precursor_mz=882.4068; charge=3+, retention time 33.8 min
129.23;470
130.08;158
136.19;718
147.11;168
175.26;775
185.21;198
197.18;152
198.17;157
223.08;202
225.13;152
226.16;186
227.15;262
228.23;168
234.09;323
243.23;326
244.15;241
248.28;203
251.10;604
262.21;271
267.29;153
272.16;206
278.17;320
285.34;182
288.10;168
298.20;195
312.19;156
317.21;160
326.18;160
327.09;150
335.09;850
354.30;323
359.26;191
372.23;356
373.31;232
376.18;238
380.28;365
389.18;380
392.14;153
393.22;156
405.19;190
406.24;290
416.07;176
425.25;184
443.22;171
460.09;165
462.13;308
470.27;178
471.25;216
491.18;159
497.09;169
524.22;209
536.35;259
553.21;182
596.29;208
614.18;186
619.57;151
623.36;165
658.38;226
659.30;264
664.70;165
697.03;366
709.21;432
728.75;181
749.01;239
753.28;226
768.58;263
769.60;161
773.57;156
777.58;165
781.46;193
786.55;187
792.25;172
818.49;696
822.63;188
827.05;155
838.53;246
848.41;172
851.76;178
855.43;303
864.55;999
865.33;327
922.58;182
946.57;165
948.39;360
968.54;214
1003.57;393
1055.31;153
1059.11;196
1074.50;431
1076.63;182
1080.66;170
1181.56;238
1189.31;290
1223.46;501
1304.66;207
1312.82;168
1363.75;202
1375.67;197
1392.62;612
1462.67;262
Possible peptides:
#1 IHETQETTDKSADDAGC(+57.02)QLQELR | 99%
Elemental formula: C106H173N33O44S | Calculated monoisotopic mass: 2644.2035 Da | Bonds covered: 13 of 22 | Protein: MORC family CW-type zinc finger protein 3 (MORC3, Q14149) | Position in protein: 678-700 | Protein's organism: Homo sapiens
Peak identities:
* 175.26 = y1
* 223.08 = a2
* 251.10 = b2
* 288.10 = y2
* 380.28 = b3
* 658.38 = y5
* 728.75 = b13++
* 777.58 = b14-H2O++
* 786.55 = y6 or b14++
* 946.57 = y7
* 1003.57 = y8
* 1055.31 = b9
* 1074.50 = y9
* 1304.66 = y11
* 1375.67 = y12
* 1462.67 = y13

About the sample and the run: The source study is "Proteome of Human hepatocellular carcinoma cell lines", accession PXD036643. Material from Homo sapiens was analysed. Cells lysed in T-PER with sonication, FASP trypsin digestion, high-pH reversed-phase tip fractionation into six fractions; nanoLC C18 80-min gradient on Orbitrap Fusion Lumos, DDA with HCD and ion-trap MS2. The sample: run type: fraction series; strain: HCCLM3; material: cultured cells; health: hepatocellular carcinoma; medium: DMEM with 10% fetal bovine serum; extract: whole-cell lysate tryptic peptides, high-pH reversed-phase fractionated; fraction: 1. Peptides were produced with trypsin as the protease. The technique used to fragment the peptides was HCD. Fragment masses are of low resolution, good to about 0.5 m/z.